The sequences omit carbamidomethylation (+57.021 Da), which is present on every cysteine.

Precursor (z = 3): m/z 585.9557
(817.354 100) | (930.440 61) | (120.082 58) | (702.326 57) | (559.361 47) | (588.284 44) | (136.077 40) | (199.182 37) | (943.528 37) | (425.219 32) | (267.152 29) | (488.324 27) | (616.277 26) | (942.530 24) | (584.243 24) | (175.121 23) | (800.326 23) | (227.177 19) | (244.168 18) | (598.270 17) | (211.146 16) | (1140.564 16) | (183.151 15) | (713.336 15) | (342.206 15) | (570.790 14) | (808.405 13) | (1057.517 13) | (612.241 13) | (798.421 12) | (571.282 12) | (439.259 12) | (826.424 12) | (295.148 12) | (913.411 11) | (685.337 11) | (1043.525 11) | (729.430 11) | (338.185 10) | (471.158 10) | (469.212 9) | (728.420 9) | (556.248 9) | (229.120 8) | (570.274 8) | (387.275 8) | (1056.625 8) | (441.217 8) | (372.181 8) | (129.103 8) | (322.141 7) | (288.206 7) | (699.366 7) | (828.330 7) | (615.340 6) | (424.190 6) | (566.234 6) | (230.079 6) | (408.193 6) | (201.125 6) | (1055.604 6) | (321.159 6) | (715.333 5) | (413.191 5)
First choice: FFTGYPLIDNYSYR (confidence 99%)
PTMs: none; Chemical formula: C85H114N18O23; Calculated monoisotopic mass: 1754.8304 Da; Precursor mass error: +8.4 ppm; Protein match: UDP-GalNAc:beta-1,3-N-acetylgalactosaminyltransferase 1 (B3GALNT1, O75752); Location: 203-216; Organism: Homo sapiens; Precursor neutral mass: 1754.845 Da
Annotation:
175.121 → y1
338.185 → y2
425.219 → y3
588.284 → y4
702.326 → y5
817.354 → y6
930.440 → y7
1043.525 → y8
570.790 → y9²⁺
295.148 → b2
616.277 → b5
713.336 → b6
826.424 → b7
321.159 → y2-NH3
408.193 → y3-NH3
570.274 → y4-H2O
800.326 → y6-NH3
913.411 → y7-NH3
598.270 → b5-H2O
808.405 → b7-H2O
267.152 → a2
685.337 → a6
798.421 → a7
183.151 → int. PL-CO
199.182 → int. LI-CO
201.125 → int. ID-CO
211.146 → int. PL
227.177 → int. LI
229.120 → int. ID
230.079 → int. DN
322.141 → int. TGY
342.206 → int. LID
439.259 → int. PLID
469.212 → int. FTGY
120.082 → imm. F
136.077 → imm. Y

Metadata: The biological source of the sample is Homo sapiens. Protein digestion was performed with trypsin. The fragments were produced by HCD.